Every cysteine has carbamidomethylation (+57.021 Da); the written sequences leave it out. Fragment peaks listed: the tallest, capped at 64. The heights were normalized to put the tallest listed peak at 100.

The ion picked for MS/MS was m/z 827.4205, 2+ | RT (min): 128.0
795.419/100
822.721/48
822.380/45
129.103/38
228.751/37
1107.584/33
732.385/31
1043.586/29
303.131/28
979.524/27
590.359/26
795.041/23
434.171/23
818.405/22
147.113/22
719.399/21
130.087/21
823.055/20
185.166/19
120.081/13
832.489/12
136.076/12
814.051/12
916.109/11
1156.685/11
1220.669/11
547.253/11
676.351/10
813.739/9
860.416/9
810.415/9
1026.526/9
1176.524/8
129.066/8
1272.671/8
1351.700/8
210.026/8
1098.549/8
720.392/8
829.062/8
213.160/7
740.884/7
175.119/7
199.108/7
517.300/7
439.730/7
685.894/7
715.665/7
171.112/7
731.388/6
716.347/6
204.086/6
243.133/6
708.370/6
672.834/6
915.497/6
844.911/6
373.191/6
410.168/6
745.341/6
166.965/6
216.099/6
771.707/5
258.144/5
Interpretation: SSQMLQM(ox)LESSLRK
Confidence: 99%
Modifications: oxidation on M7 | Share of listed intensity explained: 47% | Bond coverage: 8 of 13 | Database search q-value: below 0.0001 | Organism: Mus musculus | Observed mass: 1652.826 Da | Residues whose order the peaks leave open: S1-Q3, S10-R13
Labelled peaks:
- y1, 147.113
- y5, 590.359
- y6, 719.399
- y7, 832.489
- y8, 979.524
- y9, 1107.584
- y10, 1220.669
- y11, 1351.700
- y11^2+, 676.351
- b3, 303.131
- b4, 434.171
- b5, 547.253
- y1-H2O, 129.103
- y1-NH3, 130.087
- y9-CH4SO, 1043.586
- y12-H2O^2+, 731.388
- parent-CH4SO^2+, 795.419
- parent-H2O^2+, 818.405
- int. QML, 373.191

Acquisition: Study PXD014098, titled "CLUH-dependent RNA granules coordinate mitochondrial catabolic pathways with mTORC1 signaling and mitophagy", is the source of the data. Species: Mus musculus. Sample conditions: material: primary hepatocytes; genotype: liver-specific Cluh knockout. The peptides come from proteins digested with trypsin. For these measurements the instrument was Q Exactive and fragmentation was done by HCD.